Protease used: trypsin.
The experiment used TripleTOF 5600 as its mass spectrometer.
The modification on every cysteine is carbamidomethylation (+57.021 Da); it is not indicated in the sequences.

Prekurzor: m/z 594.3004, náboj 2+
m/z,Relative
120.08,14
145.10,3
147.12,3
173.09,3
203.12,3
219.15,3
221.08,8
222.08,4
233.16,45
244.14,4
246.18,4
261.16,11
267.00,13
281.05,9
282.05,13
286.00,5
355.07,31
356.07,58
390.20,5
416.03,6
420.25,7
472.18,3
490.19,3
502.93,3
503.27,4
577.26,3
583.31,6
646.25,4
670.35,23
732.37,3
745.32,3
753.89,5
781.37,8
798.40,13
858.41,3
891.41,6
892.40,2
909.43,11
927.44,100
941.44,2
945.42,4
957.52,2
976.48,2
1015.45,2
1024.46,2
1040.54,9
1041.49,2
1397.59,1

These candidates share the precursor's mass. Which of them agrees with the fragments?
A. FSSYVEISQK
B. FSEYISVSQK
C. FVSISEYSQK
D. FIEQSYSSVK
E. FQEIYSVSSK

It is D, FIEQSYSSVK. Matches (b and y ions) = 2 for A, 2 for B, 3 for C, 10 for D and 4 for E.

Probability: 0.99
Assigned peaks:
- y2, 246.18
- y4, 420.25
- y5, 583.31
- y6, 670.35
- y7, 798.40
- y8, 927.44
- y9, 1040.54
- b2, 261.16
- b3, 390.20
- b9, 1041.49
- y7-NH3, 781.37
- y8-H2O, 909.43
- b9-NH3, 1024.46
- a2, 233.16
- F immonium, 120.08